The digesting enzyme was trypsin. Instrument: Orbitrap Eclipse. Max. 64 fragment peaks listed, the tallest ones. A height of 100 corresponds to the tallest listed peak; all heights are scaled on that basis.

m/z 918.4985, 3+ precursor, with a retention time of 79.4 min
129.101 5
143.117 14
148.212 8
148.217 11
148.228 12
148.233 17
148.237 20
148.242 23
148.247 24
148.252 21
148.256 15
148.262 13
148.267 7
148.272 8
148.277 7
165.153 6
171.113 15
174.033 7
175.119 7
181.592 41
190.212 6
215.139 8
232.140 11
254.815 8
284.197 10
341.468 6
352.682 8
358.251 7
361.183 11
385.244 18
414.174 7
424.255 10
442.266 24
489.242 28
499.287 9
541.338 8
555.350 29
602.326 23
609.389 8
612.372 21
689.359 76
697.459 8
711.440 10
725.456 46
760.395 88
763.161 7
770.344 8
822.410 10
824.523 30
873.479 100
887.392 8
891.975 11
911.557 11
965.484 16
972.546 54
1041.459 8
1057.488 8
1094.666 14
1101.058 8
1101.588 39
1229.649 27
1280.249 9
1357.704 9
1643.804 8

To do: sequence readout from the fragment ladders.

Converting the precursor at m/z 918.4985 (3+) to neutral mass gives 2752.474 Da.

We read the y series from the C-terminus, starting from water plus a proton (19.018):
y1 175.119: +156.101 = R
y2 232.140: +57.021 = G
y3 361.183: +129.043 = E
y4 489.242: +128.059 = Q
y5 602.326: +113.084 = L/I
y6 689.359: +87.033 = S
y7 760.395: +71.036 = A
y8 873.479: +113.084 = L/I
y9 972.546: +99.067 = V
y10 1101.588: +129.042 = E
y11 1229.649: +128.061 = Q
y12 1357.704: +128.055 = Q
From the last y ion to the whole peptide (MH+): 1395.78 = an open gap

b series, reading in from the N-terminus, initial value a proton (1.007):
b2 171.113: +170.106 = a gap that could be A + V, or G + L/I
b3 284.197: +113.084 = L/I
b4 385.244: +101.047 = T
b5 442.266: +57.022 = G
b6 555.350: +113.084 = L/I
b7 612.372: +57.022 = G
b8 725.456: +113.084 = L/I
b9 824.523: +99.067 = V
b10 911.557: +87.034 = S

Given the precursor mass, the b ion at 911.557 and the y ion at 1357.704 break bonds that are 485.23 apart: an open gap

These steps get as far as [170.106 Da]LTGLGLVS[485.23 Da]QQEVLASLQEGR, leaving the gaps open. Any L could be I.

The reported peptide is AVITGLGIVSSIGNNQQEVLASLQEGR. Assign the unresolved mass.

AV accounts for the 170.106 gap (calc. 170.106).
SIGNN accounts for the 485.23 gap (calc. 485.223).
The peptide's calculated mass is 2752.472 Da.

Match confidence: 0.99
Interpreted peaks: a2 143.117, b2 171.113, y1 175.119, internal IT 215.139, y2 232.140, b3 284.197, y3 361.183, b4 385.244, internal GNNQ 414.174, b5-H2O 424.255, b5 442.266, y4 489.242, b6 555.350, y5 602.326, b7 612.372, y6 689.359, a8 697.459, b8 725.456, y7 760.395, b9 824.523, y8 873.479, b10 911.557, y18^2 965.484, y9 972.546, y10 1101.588, y11 1229.649, y12 1357.704